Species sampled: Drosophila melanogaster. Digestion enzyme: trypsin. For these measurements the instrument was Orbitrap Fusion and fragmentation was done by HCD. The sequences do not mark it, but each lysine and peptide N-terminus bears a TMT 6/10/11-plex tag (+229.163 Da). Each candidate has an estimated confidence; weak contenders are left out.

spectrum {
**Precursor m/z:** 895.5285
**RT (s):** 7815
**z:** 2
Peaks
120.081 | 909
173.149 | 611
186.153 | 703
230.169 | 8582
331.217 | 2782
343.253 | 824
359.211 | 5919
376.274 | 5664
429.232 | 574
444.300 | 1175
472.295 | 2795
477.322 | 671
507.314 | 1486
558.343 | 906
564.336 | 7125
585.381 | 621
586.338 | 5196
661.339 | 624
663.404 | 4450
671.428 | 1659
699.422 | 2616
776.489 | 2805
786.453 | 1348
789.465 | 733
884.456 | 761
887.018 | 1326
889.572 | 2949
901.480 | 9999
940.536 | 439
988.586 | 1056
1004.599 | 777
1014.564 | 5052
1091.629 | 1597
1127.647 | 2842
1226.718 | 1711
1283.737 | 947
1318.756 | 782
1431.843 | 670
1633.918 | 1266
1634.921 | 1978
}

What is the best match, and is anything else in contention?
ELNLSDIIVGMK (confidence 99%)

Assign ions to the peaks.
- 230.169: cleaved tag
- 331.217: a1+
- 359.211: b1+
- 376.274: y1+
- 429.232: int LSDI
- 444.300: a2+
- 472.295: b2+
- 507.314: y2+
- 558.343: a3+
- 564.336: y3+
- 586.338: b3+
- 663.404: y4+
- 671.428: a4+
- 699.422: b4+
- 776.489: y5+
- 786.453: b5+
- 884.456: b6-NH3+
- 887.018: prec-NH3++
- 889.572: y6+
- 901.480: b6+
- 1004.599: y7+
- 1014.564: b7+
- 1091.629: y8+
- 1127.647: b8+
- 1226.718: b9+
- 1283.737: b10+
- 1318.756: y10+
- 1431.843: y11+

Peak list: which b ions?
b1, b2, b3, b4, b5, b6, b7, b8, b9 and b10.

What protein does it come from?
Small ribosomal subunit protein mS31 (mRpS31, Q95S88), residues 161 to 172.